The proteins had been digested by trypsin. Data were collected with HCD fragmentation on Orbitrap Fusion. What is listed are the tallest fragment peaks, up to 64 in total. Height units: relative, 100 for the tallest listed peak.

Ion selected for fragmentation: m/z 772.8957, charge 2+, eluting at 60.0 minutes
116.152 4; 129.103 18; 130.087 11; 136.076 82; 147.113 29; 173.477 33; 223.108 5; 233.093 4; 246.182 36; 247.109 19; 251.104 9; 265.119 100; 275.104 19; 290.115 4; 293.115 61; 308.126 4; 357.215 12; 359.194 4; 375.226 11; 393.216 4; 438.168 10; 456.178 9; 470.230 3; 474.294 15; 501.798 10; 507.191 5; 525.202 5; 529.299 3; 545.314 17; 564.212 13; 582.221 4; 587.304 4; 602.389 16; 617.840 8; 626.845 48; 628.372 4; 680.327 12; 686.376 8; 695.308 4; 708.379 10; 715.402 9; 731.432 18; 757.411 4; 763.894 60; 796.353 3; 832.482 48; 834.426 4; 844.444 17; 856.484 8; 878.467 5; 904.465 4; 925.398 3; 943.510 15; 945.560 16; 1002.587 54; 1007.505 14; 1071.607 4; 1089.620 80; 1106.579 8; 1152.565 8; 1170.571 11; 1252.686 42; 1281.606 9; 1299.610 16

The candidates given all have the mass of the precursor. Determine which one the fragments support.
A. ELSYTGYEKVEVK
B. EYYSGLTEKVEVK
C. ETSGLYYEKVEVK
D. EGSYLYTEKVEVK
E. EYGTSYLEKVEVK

B, i.e. EYYSGLTEKVEVK.

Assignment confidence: very high
Peaks accounted for:
  265.119 a2
  136.076 immonium Y
  1089.620 y10
  293.115 b2
  763.894 precursor-H2O^2
  1002.587 y9
  832.482 y7
  626.845 y11^2
  1252.686 y11
  246.182 y2
  147.113 y1
  275.104 b2-H2O
  731.432 y6
  129.103 y1-H2O
  545.314 y10^2
  945.560 y8
  602.389 y5
  1299.610 b11
  474.294 y4
  357.215 y3-H2O
  130.087 y1-NH3
  1170.571 b10
  375.226 y3
  708.379 y12^2
  438.168 b3-H2O
  501.798 y9^2
  1281.606 b11-H2O
  251.104 int(YS)
  456.178 b3
  1152.565 b10-H2O
  617.840 y11-H2O^2
  223.108 int(YS-CO)
  525.202 b4-H2O
  1071.607 y10-H2O
  308.126 int(YSG)
  582.221 b5-H2O
  695.308 b6-H2O
  359.194 int(TEK)
  290.115 int(YSG-H2O)
  233.093 int(YS-H2O)
  796.353 b7-H2O
  925.398 b8-H2O